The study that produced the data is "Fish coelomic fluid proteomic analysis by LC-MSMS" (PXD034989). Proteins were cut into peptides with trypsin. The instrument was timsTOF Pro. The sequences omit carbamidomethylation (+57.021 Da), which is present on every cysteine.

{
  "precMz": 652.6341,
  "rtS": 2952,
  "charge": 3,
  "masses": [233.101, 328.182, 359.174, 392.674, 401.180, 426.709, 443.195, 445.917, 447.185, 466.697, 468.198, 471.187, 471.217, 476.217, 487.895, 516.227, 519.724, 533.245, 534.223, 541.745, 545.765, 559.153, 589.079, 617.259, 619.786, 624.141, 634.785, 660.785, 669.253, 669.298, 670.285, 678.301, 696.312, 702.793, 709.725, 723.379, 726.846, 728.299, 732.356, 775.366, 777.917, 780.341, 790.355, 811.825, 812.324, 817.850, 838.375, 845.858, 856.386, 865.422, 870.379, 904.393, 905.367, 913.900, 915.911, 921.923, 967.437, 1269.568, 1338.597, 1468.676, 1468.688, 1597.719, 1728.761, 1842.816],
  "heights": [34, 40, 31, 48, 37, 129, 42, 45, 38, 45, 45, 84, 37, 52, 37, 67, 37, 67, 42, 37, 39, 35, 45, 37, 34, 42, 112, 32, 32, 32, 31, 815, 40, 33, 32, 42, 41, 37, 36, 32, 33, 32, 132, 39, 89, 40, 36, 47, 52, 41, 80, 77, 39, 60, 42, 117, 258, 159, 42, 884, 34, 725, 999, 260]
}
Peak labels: 1728.761 = y14; 678.301 = y11(2+); 1597.719 = y13; 1842.816 = y15; 967.437 = y7; 790.355 = y13-H2O(2+); 426.709 = y6(2+); 634.785 = y10(2+); 471.187 = b4-NH3; 516.227 = y4-NH3; 533.245 = y4; 696.312 = y5; 1468.688 = y12; 669.298 = y11-H2O(2+); 775.366 = b7; 359.174 = b3
Best match: LNMELSSVDDRYPTCR
Probability: 0.99
Modifications: only the fixed ones
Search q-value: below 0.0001
From protein: NAD(P)(+)--arginine ADP-ribosyltransferase (LOC106602776, A0A1S3RFN6)